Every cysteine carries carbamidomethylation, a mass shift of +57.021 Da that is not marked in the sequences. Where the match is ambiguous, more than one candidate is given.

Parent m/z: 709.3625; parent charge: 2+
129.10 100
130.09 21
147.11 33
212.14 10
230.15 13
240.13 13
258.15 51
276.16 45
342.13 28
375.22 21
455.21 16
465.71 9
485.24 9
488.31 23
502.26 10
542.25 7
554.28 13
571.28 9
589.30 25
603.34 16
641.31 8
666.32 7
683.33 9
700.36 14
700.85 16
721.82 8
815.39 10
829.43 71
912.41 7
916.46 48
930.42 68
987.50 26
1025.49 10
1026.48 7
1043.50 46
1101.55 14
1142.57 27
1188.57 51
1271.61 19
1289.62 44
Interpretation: no reliable match
Observed mass: 1416.710 Da

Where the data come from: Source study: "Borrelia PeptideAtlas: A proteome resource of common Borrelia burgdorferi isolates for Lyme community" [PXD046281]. Sample from Borreliella burgdorferi. Conditions of this sample: run type: fraction series; strain: B31-5A4; extract: total proteome, high pH reversed-phase fractionation; fraction: fraction 8.